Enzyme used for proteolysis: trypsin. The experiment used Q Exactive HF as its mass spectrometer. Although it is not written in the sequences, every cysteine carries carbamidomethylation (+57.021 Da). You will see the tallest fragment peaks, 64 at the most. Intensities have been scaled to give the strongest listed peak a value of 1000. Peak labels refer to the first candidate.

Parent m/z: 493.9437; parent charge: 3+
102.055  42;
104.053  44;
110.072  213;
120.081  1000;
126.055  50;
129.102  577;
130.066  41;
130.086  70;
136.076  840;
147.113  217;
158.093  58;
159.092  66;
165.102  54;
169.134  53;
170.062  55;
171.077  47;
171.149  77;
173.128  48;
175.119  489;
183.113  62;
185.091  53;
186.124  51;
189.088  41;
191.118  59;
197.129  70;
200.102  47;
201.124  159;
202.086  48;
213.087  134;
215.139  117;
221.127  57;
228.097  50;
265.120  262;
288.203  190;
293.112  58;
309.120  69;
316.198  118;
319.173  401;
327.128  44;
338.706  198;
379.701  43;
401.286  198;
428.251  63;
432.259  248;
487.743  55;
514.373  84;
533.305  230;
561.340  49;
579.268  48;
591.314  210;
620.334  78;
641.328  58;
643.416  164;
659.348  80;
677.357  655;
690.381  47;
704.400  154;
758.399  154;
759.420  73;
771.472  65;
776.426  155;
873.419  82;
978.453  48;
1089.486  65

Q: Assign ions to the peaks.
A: 175.12 (y1 +R); 319.17 (y3 +SG); 432.26 (y4 +L); 533.31 (y5 +T); 620.33 (y6 +S); 677.36 (y7 +G); 776.43 (y8 +V); 428.25 (b4); 591.31 (b5 +Y); 704.40 (b6 +I); 158.09 (y1-NH3); 659.35 (y7-H2O); 102.06 (imm. E); 136.08 (imm. Y)

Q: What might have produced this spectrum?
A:
- LGKEYIVGSTLSGR, 99%